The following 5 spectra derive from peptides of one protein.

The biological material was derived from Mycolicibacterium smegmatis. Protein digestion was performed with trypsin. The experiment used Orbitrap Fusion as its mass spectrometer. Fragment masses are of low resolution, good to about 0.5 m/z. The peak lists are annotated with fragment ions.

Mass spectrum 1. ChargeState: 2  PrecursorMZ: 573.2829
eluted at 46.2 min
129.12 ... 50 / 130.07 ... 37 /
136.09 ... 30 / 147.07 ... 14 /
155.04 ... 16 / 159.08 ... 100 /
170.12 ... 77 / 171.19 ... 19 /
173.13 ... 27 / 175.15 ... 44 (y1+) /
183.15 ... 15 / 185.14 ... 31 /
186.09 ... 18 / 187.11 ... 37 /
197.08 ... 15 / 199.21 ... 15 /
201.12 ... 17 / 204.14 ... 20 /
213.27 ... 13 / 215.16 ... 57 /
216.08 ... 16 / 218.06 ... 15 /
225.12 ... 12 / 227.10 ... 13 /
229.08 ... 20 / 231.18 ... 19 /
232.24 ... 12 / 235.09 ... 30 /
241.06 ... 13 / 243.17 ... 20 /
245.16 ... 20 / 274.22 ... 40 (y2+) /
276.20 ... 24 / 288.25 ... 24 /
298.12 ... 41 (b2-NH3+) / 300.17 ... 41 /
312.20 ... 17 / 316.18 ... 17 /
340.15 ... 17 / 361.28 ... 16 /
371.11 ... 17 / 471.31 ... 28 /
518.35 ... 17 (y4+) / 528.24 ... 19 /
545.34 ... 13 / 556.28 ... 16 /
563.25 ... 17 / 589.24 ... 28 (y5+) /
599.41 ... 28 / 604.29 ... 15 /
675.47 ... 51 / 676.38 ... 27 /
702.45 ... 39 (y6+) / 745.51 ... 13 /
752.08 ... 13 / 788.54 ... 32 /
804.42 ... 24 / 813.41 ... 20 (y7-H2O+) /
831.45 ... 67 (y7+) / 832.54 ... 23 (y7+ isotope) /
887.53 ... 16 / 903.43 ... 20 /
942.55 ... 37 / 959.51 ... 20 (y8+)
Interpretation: WQELADEVR - 99%

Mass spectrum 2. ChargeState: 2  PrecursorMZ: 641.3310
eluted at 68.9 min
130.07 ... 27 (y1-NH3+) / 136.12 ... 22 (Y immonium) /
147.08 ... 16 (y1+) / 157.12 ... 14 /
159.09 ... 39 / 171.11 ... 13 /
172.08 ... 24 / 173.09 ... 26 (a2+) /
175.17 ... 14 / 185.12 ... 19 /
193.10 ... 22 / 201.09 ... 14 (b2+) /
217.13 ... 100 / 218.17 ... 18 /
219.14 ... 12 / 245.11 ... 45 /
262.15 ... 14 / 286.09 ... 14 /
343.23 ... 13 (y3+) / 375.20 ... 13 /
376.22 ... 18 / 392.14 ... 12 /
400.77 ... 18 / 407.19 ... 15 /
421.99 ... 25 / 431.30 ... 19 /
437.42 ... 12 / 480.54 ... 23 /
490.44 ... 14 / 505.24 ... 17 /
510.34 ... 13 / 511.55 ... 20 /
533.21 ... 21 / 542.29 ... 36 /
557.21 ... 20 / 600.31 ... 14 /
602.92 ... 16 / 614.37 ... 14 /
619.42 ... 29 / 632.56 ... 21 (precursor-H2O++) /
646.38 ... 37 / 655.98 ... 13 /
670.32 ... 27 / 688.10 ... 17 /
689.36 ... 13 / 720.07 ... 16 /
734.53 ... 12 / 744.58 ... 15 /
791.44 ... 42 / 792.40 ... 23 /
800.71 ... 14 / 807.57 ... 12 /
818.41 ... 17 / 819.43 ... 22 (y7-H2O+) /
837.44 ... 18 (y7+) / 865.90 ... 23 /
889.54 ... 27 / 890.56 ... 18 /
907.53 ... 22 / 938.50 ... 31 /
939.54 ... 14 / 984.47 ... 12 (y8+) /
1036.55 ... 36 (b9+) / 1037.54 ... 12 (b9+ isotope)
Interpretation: VTPFAYMEPVK - 85% / MLFAEALETQK isolated at M+1 - 10%
The fragments do not clearly separate these candidates.

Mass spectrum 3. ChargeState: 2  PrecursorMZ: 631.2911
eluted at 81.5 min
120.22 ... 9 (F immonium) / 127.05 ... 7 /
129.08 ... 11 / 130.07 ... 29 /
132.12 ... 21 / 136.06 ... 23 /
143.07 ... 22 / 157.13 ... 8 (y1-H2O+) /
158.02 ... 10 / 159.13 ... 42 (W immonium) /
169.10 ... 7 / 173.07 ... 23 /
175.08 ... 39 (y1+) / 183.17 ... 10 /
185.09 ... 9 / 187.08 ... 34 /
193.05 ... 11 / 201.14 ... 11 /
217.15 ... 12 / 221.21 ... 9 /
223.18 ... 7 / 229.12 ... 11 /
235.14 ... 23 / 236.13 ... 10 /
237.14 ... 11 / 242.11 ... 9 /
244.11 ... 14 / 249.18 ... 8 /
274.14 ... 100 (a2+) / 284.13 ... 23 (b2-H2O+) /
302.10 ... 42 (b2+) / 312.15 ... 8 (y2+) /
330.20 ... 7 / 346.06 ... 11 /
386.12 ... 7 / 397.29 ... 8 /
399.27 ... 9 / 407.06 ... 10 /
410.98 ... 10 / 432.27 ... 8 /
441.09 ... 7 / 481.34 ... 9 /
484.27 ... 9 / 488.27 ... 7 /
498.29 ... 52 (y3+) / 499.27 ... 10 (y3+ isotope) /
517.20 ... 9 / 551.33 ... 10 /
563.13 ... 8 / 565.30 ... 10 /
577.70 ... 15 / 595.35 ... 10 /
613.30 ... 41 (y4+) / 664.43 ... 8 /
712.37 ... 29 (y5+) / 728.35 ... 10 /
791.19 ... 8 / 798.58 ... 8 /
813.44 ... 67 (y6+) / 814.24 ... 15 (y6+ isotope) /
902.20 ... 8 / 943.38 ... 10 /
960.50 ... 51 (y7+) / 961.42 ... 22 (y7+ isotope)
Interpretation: DWFTVDWHR - 99%

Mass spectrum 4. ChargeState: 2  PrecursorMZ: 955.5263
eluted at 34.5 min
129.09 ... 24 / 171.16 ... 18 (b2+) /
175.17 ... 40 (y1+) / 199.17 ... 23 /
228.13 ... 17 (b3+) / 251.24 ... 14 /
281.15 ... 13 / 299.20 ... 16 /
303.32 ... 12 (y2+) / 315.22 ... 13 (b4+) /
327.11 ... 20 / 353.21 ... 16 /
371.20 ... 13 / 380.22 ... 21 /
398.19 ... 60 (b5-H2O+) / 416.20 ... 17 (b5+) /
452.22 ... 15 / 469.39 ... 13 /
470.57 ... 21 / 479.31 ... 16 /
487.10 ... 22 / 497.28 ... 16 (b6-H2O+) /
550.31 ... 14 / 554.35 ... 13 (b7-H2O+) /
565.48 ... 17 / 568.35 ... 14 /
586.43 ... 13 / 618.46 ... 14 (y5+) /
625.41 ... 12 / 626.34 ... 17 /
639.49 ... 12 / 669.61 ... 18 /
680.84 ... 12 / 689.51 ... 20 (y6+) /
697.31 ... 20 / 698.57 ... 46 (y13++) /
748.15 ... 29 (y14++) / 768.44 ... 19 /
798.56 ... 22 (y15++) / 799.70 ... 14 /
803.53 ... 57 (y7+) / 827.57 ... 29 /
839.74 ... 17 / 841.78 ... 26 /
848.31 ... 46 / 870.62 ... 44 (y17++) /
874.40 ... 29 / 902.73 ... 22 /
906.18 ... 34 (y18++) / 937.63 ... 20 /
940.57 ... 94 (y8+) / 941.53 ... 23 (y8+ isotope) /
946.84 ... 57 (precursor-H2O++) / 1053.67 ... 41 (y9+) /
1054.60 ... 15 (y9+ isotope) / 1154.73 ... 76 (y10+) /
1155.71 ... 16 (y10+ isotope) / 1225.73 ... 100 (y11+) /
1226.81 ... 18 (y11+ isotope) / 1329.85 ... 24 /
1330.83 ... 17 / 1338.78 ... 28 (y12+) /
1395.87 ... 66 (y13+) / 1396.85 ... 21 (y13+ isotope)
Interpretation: VAGSTVGLATLHNASEVKR - 99%

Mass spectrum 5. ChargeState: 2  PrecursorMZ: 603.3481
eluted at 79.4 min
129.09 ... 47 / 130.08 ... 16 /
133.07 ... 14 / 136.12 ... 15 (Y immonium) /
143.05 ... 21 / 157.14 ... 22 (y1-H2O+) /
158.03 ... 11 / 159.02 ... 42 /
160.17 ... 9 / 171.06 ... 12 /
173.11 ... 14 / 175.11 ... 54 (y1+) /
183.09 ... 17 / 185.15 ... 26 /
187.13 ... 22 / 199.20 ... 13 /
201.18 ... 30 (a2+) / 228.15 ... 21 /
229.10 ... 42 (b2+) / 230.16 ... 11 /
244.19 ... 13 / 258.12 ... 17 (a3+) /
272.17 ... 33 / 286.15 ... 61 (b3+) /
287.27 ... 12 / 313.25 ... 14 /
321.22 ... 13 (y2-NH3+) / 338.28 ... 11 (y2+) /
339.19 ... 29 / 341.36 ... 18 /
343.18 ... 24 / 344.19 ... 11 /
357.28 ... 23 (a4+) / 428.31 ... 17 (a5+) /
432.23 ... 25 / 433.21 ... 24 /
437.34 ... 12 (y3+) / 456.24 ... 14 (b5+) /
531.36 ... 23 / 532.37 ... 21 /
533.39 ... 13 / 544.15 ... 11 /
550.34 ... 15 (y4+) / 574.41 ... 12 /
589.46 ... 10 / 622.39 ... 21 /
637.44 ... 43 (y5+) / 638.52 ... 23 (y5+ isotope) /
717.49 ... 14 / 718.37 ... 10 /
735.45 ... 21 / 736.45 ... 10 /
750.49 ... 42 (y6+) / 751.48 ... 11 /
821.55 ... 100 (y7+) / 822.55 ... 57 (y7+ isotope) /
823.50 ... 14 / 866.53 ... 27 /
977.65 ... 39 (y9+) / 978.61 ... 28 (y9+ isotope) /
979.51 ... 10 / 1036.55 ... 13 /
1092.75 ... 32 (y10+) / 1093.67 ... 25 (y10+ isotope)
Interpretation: IDGVALSLVYR - 99%

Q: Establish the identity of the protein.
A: DNA ligase A (ligA, A0QUW7).

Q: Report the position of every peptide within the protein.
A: WQELADEVR (25-33), IDGVALSLVYR (132-142), VTPFAYMEPVK (355-365), VAGSTVGLATLHNASEVKR (366-384), DWFTVDWHR (587-595).

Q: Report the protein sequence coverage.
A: The peptides include 59 of the 701 residues of the protein (8%).